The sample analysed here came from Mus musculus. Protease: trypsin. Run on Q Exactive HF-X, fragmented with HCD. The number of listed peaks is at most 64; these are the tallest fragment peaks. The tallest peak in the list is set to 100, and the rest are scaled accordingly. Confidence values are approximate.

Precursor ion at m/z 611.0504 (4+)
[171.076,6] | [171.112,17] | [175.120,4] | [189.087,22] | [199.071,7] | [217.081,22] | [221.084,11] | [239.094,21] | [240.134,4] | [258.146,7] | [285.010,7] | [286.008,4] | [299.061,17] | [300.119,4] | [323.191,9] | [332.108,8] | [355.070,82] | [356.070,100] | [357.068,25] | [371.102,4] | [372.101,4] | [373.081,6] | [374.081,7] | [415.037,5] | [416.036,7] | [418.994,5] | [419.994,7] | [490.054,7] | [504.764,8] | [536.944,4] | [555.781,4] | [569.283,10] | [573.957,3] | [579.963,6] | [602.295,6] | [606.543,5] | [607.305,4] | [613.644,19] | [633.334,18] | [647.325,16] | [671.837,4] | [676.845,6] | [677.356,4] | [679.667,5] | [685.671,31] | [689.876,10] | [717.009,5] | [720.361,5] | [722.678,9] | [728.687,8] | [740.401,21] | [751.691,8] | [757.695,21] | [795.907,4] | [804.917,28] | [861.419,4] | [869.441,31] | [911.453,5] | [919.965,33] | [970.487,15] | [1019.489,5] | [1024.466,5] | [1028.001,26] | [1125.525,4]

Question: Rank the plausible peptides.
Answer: GLSEDTTEETLKESFEGSVRAR
Confidence: 99%

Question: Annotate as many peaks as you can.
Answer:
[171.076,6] n/a | [171.112,17] b2 | [175.120,4] y1 | [189.087,22] internal-SE-CO | [199.071,7] internal-SE-H2O | [217.081,22] internal-SE | [221.084,11] n/a | [239.094,21] n/a | [240.134,4] b3-H2O | [258.146,7] b3 | [285.010,7] n/a | [286.008,4] n/a | [299.061,17] n/a | [300.119,4] n/a | [323.191,9] y6²⁺ | [332.108,8] internal-SED | [355.070,82] n/a | [356.070,100] n/a | [357.068,25] n/a | [371.102,4] n/a | [372.101,4] n/a | [373.081,6] n/a | [374.081,7] n/a | [415.037,5] n/a | [416.036,7] n/a | [418.994,5] n/a | [419.994,7] n/a | [490.054,7] n/a | [504.764,8] y9²⁺ | [536.944,4] y14³⁺ | [555.781,4] n/a | [569.283,10] y10²⁺ | [573.957,3] n/a | [579.963,6] y15³⁺ | [602.295,6] n/a | [606.543,5] precursor-H2O⁴⁺ | [607.305,4] n/a | [613.644,19] y16³⁺ | [633.334,18] y11²⁺ | [647.325,16] y17³⁺ | [671.837,4] n/a | [676.845,6] n/a | [677.356,4] n/a | [679.667,5] n/a | [685.671,31] y18³⁺ | [689.876,10] y12²⁺ | [717.009,5] n/a | [720.361,5] n/a | [722.678,9] n/a | [728.687,8] y19³⁺ | [740.401,21] y13²⁺ | [751.691,8] n/a | [757.695,21] y20³⁺ | [795.907,4] y14-H2O²⁺ | [804.917,28] y14²⁺ | [861.419,4] n/a | [869.441,31] y15²⁺ | [911.453,5] y16-NH3²⁺ | [919.965,33] y16²⁺ | [970.487,15] y17²⁺ | [1019.489,5] y18-NH3²⁺ | [1024.466,5] n/a | [1028.001,26] y18²⁺ | [1125.525,4] b21-NH3²⁺